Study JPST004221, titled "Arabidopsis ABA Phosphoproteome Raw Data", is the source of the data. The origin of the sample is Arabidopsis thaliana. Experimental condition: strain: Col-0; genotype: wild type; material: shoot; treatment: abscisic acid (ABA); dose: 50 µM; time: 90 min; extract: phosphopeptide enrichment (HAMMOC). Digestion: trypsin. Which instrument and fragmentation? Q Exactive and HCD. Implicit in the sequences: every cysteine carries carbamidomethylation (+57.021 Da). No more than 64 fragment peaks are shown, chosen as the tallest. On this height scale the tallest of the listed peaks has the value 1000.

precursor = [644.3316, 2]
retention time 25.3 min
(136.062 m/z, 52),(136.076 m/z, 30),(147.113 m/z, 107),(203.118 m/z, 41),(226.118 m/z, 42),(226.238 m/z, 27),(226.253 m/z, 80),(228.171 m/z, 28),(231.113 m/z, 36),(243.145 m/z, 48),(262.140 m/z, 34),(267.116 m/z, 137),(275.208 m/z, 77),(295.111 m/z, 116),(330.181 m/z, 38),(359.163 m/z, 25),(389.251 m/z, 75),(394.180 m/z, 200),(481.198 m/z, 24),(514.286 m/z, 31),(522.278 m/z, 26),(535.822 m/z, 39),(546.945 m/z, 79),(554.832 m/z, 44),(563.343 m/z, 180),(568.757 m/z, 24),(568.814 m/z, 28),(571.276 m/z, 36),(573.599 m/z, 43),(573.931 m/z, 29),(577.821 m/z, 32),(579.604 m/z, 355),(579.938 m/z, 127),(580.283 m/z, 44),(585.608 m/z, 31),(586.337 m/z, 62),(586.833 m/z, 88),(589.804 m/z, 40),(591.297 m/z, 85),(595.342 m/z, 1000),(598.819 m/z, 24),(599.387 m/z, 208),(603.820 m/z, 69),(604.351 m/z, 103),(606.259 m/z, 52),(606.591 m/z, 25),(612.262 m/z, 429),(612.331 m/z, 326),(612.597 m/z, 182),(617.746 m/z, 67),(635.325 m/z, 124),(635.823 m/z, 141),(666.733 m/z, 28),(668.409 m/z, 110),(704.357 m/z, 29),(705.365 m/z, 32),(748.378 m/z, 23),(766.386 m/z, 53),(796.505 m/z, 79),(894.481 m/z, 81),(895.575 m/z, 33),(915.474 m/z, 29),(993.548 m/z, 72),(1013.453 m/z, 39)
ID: M(+15.99)FVKS(+79.97)PLNKK
Posterior probability: 99%
PTMs: oxidation on M1 and phosphorylation on S5 | Theoretical neutral mass: 1286.6458 Da | Mass error: +2.2 ppm | Intensity explained: 55% | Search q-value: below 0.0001
Explained peaks: 147.113 is y1; 275.208 is y2; 389.251 is y3; 599.387 is y5; 766.386 is y6; 894.481 is y7; 993.548 is y8; 295.111 is b2; 394.180 is b3; 522.278 is b4; 1013.453 is b8; 571.276 is b9++; 668.409 is y6-H3PO4; 748.378 is y6-H2O; 796.505 is y7-H3PO4; 895.575 is y8-H3PO4; 231.113 is b2-CH4SO; 330.181 is b3-CH4SO; 591.297 is b5-H3PO4; 915.474 is b8-H3PO4; 267.116 is a2; 595.342 is parent-H3PO4++; 612.331 is parent-CH4SO++; 635.325 is parent-H2O++; 635.823 is parent-NH3++; 228.171 is int(VK); 243.145 is int(NK)